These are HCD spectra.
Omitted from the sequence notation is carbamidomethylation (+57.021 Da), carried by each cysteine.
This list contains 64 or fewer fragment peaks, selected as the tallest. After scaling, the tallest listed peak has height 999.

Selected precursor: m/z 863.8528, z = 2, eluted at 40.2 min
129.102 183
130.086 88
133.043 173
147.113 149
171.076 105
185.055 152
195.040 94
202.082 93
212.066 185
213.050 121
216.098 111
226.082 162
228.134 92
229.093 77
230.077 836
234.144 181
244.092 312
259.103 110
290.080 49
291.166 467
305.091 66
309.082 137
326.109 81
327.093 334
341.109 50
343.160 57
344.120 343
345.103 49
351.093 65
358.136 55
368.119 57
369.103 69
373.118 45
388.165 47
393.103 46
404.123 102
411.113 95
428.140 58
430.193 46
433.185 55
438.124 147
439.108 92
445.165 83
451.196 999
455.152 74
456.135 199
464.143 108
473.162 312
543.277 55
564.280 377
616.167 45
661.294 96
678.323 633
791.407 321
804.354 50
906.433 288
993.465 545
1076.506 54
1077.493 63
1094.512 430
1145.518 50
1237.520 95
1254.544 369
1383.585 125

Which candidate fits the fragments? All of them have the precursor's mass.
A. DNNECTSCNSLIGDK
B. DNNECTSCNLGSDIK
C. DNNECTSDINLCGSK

DNNECTSDINLCGSK, option C.

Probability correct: 0.99
Annotated peaks: y1 = 147.113, y2 = 234.144, y3 = 291.166, y4 = 451.196, y5 = 564.280, y6 = 678.323, y7 = 791.407, y8 = 906.433, y9 = 993.465, y10 = 1094.512, y11 = 1254.544, y12 = 1383.585, b2 = 230.077, b3 = 344.120, b4 = 473.162, y1-H2O = 129.102, y1-NH3 = 130.086, y4-H2O = 433.185, y6-NH3 = 661.294, y10-H2O = 1076.506, y10-NH3 = 1077.493, y11-NH3 = 1237.520, b2-H2O = 212.066, b2-NH3 = 213.050, b3-H2O = 326.109, b3-NH3 = 327.093, b4-H2O = 455.152, b4-NH3 = 456.135, b5-NH3 = 616.167, a2 = 202.082, a4 = 445.165, int(NE-CO) = 216.098, int(NE-H2O) = 226.082, int(IN) = 228.134, int(NN) = 229.093, int(NE) = 244.092, int(EC) = 290.080, int(CGS) = 305.091, int(DIN) = 343.160, int(NNE) = 358.136, int(NLC) = 388.165, int(NEC) = 404.123, int(SDIN) = 430.193, int(CTSD) = 464.143, immonium C(cam) = 133.043